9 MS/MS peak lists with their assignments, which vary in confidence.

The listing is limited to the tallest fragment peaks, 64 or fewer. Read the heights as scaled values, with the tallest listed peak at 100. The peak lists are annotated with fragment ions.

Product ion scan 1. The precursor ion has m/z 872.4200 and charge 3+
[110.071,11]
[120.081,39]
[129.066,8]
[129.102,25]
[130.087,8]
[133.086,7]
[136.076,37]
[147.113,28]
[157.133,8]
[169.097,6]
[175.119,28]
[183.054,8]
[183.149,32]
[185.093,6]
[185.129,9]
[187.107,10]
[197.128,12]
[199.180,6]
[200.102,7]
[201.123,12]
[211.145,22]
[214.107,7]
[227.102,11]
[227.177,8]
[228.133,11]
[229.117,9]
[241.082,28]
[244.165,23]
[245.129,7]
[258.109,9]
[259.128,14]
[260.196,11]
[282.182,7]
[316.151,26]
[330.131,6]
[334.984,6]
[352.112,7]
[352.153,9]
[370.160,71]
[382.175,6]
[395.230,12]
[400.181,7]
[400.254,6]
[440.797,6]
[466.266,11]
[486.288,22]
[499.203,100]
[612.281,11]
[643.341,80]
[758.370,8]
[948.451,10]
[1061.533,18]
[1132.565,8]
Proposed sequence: unidentified

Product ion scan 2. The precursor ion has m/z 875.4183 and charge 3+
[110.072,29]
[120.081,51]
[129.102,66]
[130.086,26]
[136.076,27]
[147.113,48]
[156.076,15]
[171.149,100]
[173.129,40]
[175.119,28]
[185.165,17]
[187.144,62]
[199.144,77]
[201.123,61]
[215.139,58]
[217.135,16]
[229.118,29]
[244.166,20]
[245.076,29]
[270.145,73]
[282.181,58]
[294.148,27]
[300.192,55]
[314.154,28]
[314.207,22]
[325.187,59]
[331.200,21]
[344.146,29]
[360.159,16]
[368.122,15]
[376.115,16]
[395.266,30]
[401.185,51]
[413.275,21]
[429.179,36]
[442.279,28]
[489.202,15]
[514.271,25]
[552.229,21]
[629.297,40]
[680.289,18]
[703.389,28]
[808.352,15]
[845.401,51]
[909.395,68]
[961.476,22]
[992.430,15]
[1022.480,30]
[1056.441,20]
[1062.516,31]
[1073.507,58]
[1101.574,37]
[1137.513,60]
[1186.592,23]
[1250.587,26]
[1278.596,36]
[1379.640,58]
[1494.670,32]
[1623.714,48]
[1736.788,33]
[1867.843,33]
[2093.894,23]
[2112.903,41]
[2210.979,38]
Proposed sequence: none found

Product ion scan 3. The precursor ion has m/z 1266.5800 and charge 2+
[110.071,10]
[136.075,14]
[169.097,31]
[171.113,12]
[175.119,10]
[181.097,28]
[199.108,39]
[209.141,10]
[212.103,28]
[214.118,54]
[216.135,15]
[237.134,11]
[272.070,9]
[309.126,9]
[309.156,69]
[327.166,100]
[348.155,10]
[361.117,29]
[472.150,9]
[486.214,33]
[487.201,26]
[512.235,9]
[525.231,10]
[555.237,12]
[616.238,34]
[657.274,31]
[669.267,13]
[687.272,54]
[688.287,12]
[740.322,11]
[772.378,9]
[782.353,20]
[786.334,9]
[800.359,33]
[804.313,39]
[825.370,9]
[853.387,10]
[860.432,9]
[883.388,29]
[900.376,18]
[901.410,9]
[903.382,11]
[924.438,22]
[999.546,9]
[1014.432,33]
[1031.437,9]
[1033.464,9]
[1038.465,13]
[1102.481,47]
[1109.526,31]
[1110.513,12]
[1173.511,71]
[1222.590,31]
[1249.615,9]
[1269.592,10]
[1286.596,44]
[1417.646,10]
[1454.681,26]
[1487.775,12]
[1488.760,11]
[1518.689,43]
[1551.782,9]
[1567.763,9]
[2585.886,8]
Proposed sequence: unknown

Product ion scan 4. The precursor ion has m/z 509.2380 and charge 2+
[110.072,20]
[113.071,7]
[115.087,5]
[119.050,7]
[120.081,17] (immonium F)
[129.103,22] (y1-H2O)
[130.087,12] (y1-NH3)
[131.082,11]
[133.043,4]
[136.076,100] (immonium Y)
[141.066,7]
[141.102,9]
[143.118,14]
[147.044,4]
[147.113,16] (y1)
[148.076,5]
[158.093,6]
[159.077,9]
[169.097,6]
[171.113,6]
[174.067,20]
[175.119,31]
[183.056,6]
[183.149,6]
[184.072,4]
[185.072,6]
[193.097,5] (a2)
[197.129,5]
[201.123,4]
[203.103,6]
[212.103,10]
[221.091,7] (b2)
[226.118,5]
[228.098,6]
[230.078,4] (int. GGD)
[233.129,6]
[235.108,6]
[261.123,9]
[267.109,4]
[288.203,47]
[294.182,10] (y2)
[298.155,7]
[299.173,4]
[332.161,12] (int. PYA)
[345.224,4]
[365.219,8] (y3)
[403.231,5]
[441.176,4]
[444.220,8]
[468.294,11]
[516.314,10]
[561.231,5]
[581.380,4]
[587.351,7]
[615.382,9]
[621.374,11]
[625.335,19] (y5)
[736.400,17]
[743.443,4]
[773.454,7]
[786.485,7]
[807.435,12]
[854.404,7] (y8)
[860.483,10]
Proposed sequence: YGGDPYAFK - 90%

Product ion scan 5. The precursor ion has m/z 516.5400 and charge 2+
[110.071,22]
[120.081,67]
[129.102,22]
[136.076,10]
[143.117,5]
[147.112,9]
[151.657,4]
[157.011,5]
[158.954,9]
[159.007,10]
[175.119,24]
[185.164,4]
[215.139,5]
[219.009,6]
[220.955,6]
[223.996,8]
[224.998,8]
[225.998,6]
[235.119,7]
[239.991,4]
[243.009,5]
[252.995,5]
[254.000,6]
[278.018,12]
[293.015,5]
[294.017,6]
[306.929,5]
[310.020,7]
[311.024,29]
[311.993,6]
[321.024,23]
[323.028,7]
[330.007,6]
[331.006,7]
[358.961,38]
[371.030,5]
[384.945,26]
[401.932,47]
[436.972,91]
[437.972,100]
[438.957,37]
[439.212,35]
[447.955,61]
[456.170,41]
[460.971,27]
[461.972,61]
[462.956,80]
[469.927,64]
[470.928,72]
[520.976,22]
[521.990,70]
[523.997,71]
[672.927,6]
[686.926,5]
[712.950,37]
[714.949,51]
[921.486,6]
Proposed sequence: none found

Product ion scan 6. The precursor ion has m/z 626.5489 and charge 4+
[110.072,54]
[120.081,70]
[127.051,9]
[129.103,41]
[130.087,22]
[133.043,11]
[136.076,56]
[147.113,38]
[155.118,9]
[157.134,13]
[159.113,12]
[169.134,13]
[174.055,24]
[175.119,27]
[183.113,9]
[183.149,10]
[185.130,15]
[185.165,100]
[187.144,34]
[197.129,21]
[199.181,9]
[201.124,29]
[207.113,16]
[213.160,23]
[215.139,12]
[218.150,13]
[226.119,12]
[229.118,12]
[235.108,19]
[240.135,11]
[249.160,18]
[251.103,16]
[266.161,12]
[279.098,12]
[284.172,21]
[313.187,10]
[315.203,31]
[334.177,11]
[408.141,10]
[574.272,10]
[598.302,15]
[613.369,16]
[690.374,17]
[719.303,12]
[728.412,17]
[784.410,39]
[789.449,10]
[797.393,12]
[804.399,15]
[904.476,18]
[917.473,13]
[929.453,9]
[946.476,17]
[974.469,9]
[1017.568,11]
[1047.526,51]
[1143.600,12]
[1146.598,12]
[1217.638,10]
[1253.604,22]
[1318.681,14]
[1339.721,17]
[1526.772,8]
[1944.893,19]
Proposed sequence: unidentified

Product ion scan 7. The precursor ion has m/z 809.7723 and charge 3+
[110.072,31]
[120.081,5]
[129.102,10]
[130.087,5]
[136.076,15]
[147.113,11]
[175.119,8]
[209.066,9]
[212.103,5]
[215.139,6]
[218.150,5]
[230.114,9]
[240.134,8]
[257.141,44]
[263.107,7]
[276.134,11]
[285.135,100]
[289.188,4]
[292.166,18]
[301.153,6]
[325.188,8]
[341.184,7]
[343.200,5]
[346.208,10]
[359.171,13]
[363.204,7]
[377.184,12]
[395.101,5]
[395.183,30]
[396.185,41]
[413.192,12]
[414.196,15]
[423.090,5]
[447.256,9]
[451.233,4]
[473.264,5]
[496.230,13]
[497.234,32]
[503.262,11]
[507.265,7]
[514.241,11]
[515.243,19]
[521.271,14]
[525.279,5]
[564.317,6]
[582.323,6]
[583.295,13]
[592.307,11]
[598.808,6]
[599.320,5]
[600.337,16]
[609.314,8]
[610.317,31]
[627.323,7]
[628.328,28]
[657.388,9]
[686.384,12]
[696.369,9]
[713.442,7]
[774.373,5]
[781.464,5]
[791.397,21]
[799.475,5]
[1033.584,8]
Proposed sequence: unknown

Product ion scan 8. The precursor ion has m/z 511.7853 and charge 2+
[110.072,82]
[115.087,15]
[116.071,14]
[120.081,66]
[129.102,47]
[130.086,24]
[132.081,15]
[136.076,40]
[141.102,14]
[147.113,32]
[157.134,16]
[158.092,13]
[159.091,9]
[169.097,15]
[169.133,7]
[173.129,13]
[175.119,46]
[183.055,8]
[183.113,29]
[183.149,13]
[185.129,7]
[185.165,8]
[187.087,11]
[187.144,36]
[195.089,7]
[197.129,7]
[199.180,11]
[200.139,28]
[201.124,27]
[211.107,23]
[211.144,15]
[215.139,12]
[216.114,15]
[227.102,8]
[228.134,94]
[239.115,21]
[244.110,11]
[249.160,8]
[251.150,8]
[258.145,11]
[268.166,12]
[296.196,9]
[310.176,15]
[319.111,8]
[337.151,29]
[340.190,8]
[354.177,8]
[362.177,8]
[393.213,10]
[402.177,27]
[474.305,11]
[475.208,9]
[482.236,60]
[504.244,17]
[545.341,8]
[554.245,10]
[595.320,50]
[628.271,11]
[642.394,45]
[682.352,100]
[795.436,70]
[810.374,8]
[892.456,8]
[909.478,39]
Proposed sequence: none found

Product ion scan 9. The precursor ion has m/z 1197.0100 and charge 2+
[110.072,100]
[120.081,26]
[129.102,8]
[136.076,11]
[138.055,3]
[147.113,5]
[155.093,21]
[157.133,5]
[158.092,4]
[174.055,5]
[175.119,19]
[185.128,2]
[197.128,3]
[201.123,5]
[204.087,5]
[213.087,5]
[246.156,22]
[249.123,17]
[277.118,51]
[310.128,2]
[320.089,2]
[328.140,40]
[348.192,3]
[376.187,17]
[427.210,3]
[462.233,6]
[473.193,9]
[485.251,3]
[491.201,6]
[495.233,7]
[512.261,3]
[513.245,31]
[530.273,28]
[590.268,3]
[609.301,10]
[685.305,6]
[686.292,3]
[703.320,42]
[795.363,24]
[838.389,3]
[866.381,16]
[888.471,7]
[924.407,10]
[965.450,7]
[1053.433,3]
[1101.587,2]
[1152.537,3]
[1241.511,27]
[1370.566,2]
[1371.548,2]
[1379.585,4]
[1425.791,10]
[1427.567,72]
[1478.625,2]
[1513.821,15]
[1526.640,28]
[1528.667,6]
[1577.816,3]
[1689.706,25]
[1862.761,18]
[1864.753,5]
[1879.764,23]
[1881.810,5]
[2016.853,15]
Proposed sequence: unknown

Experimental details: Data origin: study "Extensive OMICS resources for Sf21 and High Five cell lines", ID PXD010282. Organisms in this study: Spodoptera frugiperda and Trichoplusia ni. Cleaved with trypsin. Processing: isotope clusters collapsed and converted to charge 1; other peaks left as measured.